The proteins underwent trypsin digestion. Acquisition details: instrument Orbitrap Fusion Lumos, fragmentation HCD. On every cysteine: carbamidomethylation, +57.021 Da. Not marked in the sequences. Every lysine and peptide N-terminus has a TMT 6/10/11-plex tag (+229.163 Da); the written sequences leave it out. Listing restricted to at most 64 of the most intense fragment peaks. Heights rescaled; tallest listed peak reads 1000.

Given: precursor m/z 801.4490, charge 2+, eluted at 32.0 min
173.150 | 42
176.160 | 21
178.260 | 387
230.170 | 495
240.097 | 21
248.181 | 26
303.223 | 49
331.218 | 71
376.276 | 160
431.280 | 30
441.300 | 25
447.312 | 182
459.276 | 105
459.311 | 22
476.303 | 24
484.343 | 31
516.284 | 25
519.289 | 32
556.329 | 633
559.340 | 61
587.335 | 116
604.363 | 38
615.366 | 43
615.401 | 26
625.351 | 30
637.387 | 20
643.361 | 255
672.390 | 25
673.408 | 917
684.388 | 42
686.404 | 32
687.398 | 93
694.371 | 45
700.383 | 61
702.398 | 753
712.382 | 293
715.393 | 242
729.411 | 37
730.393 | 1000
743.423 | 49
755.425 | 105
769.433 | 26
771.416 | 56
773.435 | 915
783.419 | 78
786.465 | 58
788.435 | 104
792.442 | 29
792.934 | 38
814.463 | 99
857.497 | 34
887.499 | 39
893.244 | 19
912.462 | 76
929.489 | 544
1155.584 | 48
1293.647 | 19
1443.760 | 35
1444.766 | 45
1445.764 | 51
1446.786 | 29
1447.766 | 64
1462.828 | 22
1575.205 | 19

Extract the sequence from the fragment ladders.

Precursor (2+) at m/z 801.4490: neutral mass 1600.883 Da.

y ions read from the C-terminal end; the starting point is water plus a proton (19.018):
y1 376.276: +357.258 = K(+229.16)
y2 447.312: +71.036 = A
y4 673.408: +226.096 = perhaps E + P (order unknown)
y5 788.435: +115.027 = D
y6 887.499: +99.064 = V
From the final y ion to the full peptide (MH+): 714.39 = a gap, not read here

b ions in order from the N-terminus, measured from a proton (1.007):
b1 331.218: +330.211 = T with the terminal +229.16
b2 459.276: +128.058 = Q
b3 587.335: +128.059 = Q
b4 715.393: +128.058 = Q
b5 814.463: +99.070 = V
b6 929.489: +115.026 = D
b8 1155.584: +226.095 = perhaps E + P (order unknown)
Spacing between the final b ion and MH+ minus water: 428.30 = perhaps A + K(+229.16) (order unknown)

So far the sequence reads TQQQVD[gap 226.095]AK, with masses in place of the unread parts.

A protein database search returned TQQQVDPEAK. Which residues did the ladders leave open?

226.095 Da is PE, whose residues add up to 226.095.
The peptide's calculated mass is 1600.883 Da.

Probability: 0.99
Peaks accounted for: intact tag (230.170) | a1 (303.223) | b1 (331.218) | y1 (376.276) | a2 (431.280) | y2 (447.312) | b2 (459.276) | a3 (559.340) | b3 (587.335) | y4 (673.408) | a4 (687.398) | b4 (715.393) | a5 (786.465) | y5 (788.435) | prec-H2O 2+ (792.442) | prec-NH3 2+ (792.934) | b5 (814.463) | y6 (887.499) | b6-NH3 (912.462) | b6 (929.489) | b8 (1155.584)